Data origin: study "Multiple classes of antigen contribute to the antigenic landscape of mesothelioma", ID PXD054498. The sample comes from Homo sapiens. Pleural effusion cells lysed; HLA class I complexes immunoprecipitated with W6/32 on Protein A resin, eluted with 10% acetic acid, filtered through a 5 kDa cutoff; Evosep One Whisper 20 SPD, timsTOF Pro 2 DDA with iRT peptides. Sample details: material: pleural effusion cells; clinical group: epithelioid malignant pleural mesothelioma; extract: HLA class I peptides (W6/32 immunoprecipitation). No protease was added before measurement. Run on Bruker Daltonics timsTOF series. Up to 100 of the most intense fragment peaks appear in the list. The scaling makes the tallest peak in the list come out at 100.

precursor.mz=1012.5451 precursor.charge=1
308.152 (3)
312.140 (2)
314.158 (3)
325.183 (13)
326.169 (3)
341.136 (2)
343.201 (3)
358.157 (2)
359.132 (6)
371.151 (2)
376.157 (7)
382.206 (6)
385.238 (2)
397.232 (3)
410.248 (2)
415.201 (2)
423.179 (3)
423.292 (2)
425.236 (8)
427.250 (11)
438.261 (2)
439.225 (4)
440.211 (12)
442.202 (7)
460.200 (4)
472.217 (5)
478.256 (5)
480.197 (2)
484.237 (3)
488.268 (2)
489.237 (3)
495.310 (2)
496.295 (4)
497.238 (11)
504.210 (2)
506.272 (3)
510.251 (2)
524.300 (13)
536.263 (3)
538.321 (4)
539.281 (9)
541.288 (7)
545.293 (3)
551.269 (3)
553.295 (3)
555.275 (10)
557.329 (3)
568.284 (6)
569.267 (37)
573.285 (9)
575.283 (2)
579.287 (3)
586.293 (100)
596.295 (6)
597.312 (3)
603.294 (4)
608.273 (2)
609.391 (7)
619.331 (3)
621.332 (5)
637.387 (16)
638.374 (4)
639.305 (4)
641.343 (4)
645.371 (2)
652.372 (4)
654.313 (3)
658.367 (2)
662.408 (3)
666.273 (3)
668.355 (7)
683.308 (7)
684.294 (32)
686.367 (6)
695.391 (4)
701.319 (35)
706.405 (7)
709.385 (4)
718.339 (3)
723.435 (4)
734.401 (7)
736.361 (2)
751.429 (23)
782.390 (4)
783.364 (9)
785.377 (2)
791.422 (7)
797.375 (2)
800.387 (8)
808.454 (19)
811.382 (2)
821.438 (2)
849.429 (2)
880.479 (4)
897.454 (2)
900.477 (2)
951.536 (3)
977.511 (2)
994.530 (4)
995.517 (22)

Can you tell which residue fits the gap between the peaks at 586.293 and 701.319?
The peaks are 115.026 apart, matching aspartate (D) with residue mass 115.027.

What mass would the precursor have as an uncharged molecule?
1011.538 Da, where the mass equals 1 times (m/z − 1.00728).

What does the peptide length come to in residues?
Residue count: 9.

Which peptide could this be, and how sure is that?
IVVDPLNGW (99%)

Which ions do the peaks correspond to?
325.183 -> int PLN | 326.169 -> int DPL | 376.157 -> y3 | 382.206 -> int PLNG | 425.236 -> int VDPL | 427.250 -> b4 | 440.211 -> int DPLN | 472.217 -> y4-NH3 | 489.237 -> y4 | 524.300 -> b5 | 569.267 -> y5-NH3 | 586.293 -> y5 | 609.391 -> a6 | 637.387 -> b6 | 683.308 -> y6-H2O | 684.294 -> y6-NH3 | 701.319 -> y6 | 723.435 -> a7 | 734.401 -> b7-NH3 | 751.429 -> b7 | 783.364 -> y7-NH3 | 791.422 -> b8-NH3 | 800.387 -> y7 | 808.454 -> b8 | 994.530 -> parent-H2O | 995.517 -> parent-NH3

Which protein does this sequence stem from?
Prolow-density lipoprotein receptor-related protein 1 (LRP1, Q07954), residues 653 to 661.

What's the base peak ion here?
m/z 586.293 is y5: the last 5 residues (PLNGW), charge 1+.